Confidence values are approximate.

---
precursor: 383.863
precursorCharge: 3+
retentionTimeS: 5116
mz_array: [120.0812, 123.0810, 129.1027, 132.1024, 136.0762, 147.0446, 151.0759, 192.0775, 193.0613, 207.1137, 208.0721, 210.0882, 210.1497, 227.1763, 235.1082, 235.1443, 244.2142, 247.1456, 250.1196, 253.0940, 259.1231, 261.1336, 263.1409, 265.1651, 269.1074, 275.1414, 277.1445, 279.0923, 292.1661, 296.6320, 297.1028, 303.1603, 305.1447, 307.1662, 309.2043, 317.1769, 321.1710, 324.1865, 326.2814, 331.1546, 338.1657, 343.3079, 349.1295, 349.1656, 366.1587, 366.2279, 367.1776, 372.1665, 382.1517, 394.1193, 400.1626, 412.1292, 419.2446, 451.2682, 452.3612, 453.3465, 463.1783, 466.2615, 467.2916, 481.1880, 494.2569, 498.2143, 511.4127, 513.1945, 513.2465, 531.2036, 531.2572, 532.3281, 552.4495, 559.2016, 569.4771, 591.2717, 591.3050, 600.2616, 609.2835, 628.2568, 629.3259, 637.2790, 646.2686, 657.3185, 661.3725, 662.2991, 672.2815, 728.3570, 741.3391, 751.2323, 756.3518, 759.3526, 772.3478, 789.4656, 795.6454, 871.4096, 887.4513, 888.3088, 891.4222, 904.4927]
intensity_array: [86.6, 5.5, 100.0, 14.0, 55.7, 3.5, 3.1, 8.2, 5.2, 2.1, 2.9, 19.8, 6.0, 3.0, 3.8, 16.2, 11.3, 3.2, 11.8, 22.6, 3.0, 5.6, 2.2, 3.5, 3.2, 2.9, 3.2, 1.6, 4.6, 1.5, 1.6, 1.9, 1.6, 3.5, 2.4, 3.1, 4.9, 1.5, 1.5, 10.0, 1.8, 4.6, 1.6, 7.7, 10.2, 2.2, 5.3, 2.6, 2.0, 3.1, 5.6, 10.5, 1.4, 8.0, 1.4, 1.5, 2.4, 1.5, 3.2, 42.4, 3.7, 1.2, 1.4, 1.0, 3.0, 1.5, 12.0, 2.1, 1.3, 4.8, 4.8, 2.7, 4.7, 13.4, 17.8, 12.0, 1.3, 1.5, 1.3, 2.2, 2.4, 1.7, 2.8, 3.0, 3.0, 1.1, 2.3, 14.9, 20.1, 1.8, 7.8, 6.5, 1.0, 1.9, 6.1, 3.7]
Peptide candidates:
- VYKPMHDFL, confident, 99%
Mods: none; Molecular formula: C55H80N12O13S; Bond coverage: 6 of 8; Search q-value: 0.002; From protein: Surfeit locus protein 4 (SURF4, O15260); Taxon: Homo sapiens; Neutral mass: 1148.567 Da
Peak annotations:
ion	m/z
immonium F	120.0812
y1+	132.1024
immonium Y	136.0762
a2+	235.1443
b2+	263.1409
int PMH	366.1587
int HDF	400.1626
int PMHD	481.1880
int KPMH	494.2569
y4-H2O+	513.2465
int MHDF	531.2036
y4+	531.2572
int PMHDF	628.2568
y5+	662.2991
y6-H2O+	741.3391
y6+	759.3526
b7+	871.4096
y7+	887.4513

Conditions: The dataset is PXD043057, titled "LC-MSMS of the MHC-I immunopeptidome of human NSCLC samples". The biological source of the sample is Homo sapiens. Experimental condition: material: lung tumor tissue; clinical group: non-small cell lung carcinoma; extract: MHC class I immunoprecipitation (W6/32), eluted peptides. These peptides were analyzed without prior protease digestion. Acquisition instrument: orbitrap.